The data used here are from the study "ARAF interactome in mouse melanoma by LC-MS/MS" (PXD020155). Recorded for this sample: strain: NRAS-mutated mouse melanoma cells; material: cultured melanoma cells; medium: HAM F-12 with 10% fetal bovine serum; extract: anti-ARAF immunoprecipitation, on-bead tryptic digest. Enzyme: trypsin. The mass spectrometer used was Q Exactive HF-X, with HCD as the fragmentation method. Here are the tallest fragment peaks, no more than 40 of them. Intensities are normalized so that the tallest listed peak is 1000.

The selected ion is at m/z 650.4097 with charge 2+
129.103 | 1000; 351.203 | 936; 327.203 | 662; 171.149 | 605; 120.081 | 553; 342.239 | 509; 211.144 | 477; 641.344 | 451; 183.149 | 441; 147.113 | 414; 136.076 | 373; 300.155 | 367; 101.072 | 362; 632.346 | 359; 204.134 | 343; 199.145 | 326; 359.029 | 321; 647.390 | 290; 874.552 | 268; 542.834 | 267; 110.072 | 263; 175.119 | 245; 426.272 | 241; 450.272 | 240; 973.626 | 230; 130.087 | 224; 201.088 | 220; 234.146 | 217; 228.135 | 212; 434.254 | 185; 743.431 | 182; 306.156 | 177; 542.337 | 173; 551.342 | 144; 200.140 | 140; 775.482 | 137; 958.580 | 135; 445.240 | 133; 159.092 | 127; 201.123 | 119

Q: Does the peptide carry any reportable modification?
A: Negative.

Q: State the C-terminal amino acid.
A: L/I = leucine or isoleucine.

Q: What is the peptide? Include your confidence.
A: VVQVVKPHAPLI
How sure: near certain

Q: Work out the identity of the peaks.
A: b3 327.203, a2 171.149, y3 342.239, immonium Q 101.072, b2 199.145, y6 647.390, y8 874.552, y10-NH3²⁺ 542.834, immonium H 110.072, b4 426.272, y9 973.626, internal KPHA 434.254, internal PHA 306.156, y10²⁺ 551.342, y7 775.482, b9 958.580

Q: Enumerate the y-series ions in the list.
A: y3, y6, y7, y8, y9 and y10.

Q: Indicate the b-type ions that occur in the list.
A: b2, b3, b4 and b9.

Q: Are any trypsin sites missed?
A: Zero.